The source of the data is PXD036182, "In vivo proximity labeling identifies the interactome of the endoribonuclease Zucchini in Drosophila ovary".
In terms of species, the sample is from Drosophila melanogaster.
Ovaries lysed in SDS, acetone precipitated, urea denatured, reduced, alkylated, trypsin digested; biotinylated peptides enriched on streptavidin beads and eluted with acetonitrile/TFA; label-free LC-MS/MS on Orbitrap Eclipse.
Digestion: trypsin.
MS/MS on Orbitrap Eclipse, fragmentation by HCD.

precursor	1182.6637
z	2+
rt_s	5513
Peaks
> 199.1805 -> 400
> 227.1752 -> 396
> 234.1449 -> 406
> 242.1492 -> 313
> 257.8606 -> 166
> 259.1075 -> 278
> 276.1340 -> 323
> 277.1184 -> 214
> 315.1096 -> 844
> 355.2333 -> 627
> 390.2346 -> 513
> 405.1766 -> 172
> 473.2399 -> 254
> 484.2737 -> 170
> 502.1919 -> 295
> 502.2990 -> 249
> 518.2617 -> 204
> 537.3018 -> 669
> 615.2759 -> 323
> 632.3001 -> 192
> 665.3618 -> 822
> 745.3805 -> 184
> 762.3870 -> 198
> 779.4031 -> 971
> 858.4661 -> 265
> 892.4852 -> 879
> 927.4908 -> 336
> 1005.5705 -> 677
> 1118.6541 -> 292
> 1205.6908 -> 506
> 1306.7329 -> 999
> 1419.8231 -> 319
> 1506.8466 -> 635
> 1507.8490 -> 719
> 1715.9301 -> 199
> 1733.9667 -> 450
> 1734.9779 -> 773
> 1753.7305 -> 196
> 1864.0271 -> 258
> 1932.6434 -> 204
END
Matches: {"LLQFEGGLSITSLIINGAFGVSK": 0.99}
Chemical formula: C109H178N26O32
Precursor error: +1.2 ppm
Matched intensity: 80%
Bonds covered: 17 of 22
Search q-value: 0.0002
Protein match: Dolichyl-diphosphooligosaccharide--protein glycosyltransferase subunit 2 (OstDelta, Q7K110)
Location: 201-223
Taxon: Drosophila melanogaster
Measured neutral mass: 2363.313 Da
Peak identities: 199.1805 [a2] | 227.1752 [b2] | 234.1449 [y2] | 242.1492 [internal LQ] | 259.1075 [internal FE-H2O] | 276.1340 [internal QF] | 277.1184 [internal FE] | 355.2333 [b3] | 390.2346 [y4] | 405.1766 [internal QFE] | 502.2990 [b4] | 518.2617 [internal LQFE] | 537.3018 [y5] | 665.3618 [y7] | 745.3805 [b7] | 779.4031 [y8] | 858.4661 [b8] | 892.4852 [y9] | 927.4908 [b9-H2O] | 1005.5705 [y10] | 1118.6541 [y11] | 1205.6908 [y12] | 1306.7329 [y13] | 1419.8231 [y14] | 1506.8466 [y15] | 1507.8490 [y15 isotope] | 1733.9667 [y18] | 1734.9779 [y18 isotope]